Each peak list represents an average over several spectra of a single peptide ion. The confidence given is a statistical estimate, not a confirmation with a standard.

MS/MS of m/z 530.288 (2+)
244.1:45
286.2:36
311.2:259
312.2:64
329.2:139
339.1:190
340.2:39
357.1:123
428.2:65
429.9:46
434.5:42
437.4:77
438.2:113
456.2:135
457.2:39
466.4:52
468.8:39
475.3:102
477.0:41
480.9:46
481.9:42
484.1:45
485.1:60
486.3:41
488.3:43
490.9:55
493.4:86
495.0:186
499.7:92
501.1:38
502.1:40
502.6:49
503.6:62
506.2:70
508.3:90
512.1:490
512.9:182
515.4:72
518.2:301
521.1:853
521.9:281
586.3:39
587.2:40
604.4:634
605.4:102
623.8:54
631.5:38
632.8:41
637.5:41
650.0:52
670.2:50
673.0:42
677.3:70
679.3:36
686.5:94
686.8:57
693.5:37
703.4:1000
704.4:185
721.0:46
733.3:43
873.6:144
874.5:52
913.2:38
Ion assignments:
- 703.4: y6
- 521.1: precursor-18(2+)
- 604.4: y5
- 339.1: b4-18
- 495.0: y9(2+)
- 704.4: y6 M+1
- 873.6: y8
- 329.2: a4
- 456.2: b5
- 357.1: b4
- 438.2: b5-18
- 475.3: y4
- 605.4: y5 M+1
- 686.5: y6-17
- 874.5: y8 M+1
- 244.1: b3
- 586.3: y5-18
Match: ADGLVENTLK
Estimated confidence: 99%
Elemental formula: C45H78N12O17
Matched intensity: 53%
Stretches of unproven order: N7-K10

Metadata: In terms of species, the sample is from Schizosaccharomyces pombe. Fragmentation was done with CID. Fragment m/z values are accurate only to about 0.5.